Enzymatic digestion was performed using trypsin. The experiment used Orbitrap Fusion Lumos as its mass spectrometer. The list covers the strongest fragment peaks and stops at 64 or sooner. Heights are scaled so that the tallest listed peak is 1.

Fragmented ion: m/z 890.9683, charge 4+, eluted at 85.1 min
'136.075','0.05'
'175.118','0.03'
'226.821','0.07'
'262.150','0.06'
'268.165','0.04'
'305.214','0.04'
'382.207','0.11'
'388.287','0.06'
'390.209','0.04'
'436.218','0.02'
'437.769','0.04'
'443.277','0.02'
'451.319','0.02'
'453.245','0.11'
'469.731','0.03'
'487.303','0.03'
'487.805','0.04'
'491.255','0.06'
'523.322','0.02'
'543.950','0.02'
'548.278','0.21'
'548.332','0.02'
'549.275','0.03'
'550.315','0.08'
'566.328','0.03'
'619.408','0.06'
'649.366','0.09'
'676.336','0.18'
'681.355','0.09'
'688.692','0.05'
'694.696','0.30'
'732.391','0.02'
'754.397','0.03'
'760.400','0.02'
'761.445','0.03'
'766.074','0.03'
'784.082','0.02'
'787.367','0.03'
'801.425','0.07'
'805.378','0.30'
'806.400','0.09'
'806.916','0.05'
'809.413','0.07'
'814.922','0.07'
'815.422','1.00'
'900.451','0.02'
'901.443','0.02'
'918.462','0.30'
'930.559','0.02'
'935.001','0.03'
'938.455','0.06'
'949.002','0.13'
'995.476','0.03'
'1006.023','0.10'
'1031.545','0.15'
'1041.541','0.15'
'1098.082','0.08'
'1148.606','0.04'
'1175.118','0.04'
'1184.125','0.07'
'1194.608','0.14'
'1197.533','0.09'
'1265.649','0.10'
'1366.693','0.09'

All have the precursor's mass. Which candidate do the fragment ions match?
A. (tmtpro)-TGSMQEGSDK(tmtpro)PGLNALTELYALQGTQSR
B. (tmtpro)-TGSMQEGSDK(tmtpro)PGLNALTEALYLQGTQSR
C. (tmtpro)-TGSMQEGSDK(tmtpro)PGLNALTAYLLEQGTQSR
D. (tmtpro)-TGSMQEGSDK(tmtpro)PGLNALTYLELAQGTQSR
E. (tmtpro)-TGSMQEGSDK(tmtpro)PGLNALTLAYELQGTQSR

Choice C, (tmtpro)-TGSMQEGSDK(tmtpro)PGLNALTAYLLEQGTQSR.

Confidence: 0.99
Identified fragments: immonium Y 136.075 | y1 175.118 | y2 262.150 | internal-PGL 268.165 | whole tag 305.214 | internal-PGLN 382.207 | y3 390.209 | internal-PGLNA 453.245 | y4 491.255 | y5 548.278 | internal-DK(tmtpro) 548.332 | b3 550.315 | internal-PGLNAL 566.328 | y6 676.336 | b4 681.355 | y7-18 787.367 | y7 805.378 | b10-17^2 806.916 | b5 809.413 | b10^2 815.422 | y8-18 900.451 | y8-17 901.443 | y8 918.462 | b6 938.455 | b13^2 949.002 | b7 995.476 | b14^2 1006.023 | y9 1031.545 | b15^2 1041.541 | b16^2 1098.082 | b17^2 1148.606 | b18-18^2 1175.118 | b18^2 1184.125 | y10 1194.608 | b9 1197.533 | y11 1265.649 | y12 1366.693